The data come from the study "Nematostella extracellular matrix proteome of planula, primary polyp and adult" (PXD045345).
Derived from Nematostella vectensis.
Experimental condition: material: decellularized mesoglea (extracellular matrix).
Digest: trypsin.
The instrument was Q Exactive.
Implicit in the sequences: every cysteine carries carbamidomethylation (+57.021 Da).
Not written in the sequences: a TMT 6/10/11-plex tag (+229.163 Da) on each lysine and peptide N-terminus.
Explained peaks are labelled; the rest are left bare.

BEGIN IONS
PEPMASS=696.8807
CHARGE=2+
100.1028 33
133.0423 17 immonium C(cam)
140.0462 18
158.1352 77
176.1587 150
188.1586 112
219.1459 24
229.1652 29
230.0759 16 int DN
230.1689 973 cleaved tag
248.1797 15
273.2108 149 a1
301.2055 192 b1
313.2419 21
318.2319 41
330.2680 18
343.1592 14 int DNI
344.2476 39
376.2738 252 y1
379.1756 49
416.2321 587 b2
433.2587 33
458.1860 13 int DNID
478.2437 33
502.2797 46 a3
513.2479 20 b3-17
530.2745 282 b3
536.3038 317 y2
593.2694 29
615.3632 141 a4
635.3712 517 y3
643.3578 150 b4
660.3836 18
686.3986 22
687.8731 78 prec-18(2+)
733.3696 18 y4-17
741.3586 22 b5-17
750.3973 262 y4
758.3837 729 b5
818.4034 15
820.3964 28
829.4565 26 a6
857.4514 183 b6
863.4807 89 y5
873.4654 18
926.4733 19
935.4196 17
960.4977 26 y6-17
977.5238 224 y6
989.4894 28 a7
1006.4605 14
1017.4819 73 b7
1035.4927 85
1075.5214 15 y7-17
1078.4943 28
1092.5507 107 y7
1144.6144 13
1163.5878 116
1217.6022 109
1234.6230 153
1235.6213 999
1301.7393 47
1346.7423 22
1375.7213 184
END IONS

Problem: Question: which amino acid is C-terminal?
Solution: Lysine [K].

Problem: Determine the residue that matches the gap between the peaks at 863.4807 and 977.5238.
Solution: A gap of 114.0431 fits asparagine (N), residue mass 114.0429.

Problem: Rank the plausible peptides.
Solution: {"ADNIDVCK": 0.99}

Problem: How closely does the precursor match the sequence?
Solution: Since the calculated m/z is 696.8815, the error works out to -1.1 ppm.

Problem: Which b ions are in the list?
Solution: b1, b2, b3, b4, b5, b6 and b7.